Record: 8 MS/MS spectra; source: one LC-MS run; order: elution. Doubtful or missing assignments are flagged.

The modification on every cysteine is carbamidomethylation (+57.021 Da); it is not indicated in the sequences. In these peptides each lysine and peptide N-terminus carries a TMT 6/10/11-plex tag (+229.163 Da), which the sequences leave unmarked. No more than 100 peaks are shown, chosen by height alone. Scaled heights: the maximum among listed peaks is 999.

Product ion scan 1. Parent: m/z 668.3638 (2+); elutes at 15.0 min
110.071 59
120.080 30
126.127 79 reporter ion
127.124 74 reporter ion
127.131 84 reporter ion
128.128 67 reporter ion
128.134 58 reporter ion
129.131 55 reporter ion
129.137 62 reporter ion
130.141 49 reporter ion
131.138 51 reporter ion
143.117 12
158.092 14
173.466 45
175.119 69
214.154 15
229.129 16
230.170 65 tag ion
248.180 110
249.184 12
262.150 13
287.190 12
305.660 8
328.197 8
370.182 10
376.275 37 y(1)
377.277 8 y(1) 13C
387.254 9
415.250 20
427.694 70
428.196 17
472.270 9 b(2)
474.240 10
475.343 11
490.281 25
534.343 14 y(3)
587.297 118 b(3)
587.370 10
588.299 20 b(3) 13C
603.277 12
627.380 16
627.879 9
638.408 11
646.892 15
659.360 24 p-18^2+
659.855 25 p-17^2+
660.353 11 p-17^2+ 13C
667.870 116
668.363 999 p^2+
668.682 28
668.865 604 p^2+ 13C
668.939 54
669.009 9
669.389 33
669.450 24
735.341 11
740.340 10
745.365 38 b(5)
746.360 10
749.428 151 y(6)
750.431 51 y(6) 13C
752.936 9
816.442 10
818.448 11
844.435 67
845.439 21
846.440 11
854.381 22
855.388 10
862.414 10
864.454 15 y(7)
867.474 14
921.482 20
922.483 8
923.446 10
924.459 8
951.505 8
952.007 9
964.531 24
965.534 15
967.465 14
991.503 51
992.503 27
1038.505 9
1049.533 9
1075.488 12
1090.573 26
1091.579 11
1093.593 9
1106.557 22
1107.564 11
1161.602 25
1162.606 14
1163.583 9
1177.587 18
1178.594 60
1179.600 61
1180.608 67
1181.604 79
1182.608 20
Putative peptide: NQDSAGTGK
P(correct): 0.60
Other possibilities: n/a
Likely interfering peptide: GGHEEDLAPGGDYVK (3+), giving 475.34: y(2), 638.41: y(3), 854.38: b(6), 867.47: y(6), 964.53: y(7), 967.47: b(7), 1038.51: b(8)

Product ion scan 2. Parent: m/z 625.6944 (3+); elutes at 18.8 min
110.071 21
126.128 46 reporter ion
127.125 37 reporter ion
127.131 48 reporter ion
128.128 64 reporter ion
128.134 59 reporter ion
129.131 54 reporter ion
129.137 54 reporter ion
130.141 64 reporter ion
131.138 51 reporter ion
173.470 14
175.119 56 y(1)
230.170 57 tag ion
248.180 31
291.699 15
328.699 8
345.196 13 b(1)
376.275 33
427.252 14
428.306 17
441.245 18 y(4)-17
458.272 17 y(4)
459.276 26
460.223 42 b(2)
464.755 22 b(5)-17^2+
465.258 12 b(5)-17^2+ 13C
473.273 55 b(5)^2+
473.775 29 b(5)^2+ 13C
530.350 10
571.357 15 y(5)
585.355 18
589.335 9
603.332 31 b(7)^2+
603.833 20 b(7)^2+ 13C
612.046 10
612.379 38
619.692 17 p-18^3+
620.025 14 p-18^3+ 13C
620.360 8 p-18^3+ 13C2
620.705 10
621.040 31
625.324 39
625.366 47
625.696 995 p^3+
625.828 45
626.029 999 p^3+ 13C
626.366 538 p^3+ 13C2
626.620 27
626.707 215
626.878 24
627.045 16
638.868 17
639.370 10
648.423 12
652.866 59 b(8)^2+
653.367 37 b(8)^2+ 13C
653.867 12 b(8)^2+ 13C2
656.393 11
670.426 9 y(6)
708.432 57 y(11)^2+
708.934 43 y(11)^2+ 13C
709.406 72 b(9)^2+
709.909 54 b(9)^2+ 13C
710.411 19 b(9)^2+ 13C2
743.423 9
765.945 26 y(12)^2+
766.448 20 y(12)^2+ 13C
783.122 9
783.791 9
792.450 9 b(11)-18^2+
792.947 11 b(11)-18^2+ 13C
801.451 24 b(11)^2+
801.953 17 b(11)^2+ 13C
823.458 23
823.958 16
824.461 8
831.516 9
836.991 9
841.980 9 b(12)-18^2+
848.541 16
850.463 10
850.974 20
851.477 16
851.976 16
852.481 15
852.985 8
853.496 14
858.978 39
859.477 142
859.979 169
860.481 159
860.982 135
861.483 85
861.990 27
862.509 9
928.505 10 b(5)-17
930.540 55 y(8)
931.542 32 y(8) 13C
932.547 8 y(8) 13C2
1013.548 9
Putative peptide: DDAGKPYVLPSVR
P(correct): 0.99
Other possibilities: n/a

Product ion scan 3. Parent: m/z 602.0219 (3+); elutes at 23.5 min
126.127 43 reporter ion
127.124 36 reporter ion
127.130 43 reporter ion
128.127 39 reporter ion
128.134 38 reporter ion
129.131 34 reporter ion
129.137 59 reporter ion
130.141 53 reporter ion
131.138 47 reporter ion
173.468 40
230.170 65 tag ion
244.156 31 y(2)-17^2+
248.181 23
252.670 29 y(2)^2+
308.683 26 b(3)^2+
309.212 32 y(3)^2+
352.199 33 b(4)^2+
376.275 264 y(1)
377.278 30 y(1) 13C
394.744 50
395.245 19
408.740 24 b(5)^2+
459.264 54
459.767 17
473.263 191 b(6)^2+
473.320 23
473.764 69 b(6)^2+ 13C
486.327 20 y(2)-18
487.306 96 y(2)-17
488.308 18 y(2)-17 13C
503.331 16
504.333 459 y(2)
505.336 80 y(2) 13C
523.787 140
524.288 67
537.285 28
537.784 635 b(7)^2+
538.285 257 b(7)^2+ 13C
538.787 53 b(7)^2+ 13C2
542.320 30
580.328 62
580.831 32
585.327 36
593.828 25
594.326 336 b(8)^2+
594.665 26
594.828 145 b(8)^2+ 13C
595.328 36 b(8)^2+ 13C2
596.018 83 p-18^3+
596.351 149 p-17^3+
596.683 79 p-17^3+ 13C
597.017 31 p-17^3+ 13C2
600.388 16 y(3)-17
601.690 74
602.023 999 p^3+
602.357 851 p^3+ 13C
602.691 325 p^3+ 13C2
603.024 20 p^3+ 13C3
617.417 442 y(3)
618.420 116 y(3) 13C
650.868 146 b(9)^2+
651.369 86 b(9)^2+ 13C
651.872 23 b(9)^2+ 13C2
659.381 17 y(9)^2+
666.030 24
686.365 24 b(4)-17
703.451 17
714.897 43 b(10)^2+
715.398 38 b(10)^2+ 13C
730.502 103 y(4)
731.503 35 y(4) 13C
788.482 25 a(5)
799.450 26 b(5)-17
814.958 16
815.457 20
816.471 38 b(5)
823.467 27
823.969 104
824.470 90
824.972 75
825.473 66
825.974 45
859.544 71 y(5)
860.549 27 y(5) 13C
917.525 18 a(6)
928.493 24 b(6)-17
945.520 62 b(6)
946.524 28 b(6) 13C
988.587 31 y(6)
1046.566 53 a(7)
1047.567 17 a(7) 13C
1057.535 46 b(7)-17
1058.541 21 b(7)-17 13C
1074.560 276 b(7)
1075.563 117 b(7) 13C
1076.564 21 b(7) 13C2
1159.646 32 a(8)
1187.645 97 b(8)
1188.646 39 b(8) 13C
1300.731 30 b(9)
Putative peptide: RTESIEEILQK
P(correct): 0.99
Other possibilities: n/a

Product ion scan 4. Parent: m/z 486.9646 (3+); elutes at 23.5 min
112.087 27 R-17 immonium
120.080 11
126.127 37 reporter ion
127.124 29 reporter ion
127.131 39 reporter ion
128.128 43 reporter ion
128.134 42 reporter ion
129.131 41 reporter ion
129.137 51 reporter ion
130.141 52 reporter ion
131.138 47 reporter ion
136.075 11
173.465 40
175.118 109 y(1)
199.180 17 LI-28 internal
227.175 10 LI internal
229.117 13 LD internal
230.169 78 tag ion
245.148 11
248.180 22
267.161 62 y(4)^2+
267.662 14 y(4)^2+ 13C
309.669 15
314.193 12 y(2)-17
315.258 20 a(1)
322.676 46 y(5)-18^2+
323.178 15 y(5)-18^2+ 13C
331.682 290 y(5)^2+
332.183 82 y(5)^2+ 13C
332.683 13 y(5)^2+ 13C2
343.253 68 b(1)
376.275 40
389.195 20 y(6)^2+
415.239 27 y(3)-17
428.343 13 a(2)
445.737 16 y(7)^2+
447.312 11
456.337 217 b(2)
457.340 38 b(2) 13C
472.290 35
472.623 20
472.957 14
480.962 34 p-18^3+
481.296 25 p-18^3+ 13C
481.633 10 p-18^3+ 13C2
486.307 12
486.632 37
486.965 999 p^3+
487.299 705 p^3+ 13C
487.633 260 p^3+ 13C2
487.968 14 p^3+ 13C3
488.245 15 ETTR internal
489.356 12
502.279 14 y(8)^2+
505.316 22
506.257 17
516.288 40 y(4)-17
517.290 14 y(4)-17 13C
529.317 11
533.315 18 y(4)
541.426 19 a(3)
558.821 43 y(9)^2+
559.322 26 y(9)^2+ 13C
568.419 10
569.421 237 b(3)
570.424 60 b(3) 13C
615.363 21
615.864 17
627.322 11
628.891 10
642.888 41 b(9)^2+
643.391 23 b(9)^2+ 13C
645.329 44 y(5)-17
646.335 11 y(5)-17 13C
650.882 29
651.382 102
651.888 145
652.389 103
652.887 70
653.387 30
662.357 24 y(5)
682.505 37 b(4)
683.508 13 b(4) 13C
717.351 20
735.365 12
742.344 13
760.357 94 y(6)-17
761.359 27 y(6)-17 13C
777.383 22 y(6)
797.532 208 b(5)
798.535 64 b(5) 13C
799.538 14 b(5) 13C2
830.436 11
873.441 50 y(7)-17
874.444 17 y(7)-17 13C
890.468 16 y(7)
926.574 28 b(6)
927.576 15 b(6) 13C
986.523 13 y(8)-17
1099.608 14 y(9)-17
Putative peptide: LLILDETTRR
P(correct): 0.99
Other possibilities: n/a

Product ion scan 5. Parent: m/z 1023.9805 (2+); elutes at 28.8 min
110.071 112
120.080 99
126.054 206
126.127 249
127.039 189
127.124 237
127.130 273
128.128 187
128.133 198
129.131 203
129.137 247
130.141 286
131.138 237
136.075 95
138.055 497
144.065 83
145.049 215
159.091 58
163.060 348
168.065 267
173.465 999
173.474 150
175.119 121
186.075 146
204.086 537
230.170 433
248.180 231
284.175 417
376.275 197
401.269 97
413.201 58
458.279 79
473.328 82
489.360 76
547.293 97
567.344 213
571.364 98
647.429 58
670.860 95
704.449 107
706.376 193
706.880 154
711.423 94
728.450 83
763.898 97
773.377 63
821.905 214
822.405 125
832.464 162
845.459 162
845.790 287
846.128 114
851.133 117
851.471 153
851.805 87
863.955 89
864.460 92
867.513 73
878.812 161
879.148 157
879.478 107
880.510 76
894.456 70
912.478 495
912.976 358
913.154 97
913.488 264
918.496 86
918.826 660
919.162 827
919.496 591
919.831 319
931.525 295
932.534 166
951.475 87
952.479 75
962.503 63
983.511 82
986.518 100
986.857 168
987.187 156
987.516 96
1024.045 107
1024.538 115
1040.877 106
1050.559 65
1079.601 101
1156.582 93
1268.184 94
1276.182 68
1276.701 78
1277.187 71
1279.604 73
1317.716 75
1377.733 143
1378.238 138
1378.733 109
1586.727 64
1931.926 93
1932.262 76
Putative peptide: unidentified

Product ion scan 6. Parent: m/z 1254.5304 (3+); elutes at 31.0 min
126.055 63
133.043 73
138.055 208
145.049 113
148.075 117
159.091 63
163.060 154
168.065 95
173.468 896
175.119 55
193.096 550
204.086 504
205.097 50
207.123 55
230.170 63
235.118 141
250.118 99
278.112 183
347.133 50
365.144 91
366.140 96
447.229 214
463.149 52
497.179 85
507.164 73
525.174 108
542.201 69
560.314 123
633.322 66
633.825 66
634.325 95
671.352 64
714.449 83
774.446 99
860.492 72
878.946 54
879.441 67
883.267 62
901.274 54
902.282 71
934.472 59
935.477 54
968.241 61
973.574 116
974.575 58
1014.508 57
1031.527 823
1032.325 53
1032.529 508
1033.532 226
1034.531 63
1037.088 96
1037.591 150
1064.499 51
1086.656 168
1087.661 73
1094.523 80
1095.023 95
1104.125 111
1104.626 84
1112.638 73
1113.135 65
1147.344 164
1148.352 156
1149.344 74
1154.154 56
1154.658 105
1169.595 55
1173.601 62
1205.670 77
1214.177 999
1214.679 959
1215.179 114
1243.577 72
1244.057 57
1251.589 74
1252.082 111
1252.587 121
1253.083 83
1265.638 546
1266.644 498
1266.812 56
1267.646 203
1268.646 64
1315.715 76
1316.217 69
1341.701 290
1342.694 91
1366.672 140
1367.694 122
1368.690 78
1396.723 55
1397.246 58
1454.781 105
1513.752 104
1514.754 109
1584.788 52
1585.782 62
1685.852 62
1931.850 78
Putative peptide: unassigned

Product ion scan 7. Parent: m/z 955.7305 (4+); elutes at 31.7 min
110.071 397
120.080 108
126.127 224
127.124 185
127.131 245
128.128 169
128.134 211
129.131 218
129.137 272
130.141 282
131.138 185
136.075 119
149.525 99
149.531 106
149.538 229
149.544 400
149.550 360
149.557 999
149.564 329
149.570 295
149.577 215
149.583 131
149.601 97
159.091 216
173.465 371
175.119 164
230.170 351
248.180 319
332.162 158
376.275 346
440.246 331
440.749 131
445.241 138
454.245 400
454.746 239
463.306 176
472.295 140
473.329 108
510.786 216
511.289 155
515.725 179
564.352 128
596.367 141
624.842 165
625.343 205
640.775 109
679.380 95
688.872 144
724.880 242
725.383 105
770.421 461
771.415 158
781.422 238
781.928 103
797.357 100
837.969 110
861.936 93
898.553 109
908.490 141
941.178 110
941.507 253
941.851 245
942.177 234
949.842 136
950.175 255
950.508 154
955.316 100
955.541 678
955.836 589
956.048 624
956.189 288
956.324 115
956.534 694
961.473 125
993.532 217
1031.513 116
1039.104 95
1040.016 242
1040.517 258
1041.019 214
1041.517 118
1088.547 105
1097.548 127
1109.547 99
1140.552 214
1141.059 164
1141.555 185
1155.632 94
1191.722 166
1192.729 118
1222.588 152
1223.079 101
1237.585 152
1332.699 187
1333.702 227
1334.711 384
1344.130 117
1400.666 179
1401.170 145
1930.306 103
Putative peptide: none found

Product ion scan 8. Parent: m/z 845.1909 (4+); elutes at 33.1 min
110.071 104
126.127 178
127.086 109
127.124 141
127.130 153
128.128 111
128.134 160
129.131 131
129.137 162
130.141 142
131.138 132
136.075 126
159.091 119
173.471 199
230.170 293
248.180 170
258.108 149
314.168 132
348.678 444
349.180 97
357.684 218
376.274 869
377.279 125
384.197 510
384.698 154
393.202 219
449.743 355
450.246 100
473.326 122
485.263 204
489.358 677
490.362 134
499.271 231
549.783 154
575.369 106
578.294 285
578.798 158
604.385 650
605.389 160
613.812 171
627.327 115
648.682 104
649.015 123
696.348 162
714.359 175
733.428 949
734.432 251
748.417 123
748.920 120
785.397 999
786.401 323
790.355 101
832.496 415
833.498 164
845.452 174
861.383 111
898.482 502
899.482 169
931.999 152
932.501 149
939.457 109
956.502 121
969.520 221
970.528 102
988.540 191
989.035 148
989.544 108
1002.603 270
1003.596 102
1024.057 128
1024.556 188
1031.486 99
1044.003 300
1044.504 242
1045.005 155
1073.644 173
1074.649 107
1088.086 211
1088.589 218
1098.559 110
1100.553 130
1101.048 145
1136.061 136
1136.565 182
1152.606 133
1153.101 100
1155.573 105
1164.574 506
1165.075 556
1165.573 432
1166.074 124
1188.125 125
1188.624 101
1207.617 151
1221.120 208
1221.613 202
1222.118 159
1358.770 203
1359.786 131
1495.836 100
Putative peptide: unassigned

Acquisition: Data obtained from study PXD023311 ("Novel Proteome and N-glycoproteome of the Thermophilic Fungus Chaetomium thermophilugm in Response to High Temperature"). The biological source of the sample is Thermochaetoides thermophila. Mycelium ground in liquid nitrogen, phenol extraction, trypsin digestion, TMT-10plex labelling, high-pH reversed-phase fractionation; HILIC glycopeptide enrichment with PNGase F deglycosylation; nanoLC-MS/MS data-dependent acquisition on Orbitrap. Sample conditions: strain: CGMCC 3.17990; material: mycelium; medium: CCM medium; time: 3 days growth; temperature: 30, 50 and 55 °C mixed in one TMT set; fraction: 1. Digested with trypsin. Note that the data were acquired on Q Exactive Plus with HCD fragmentation.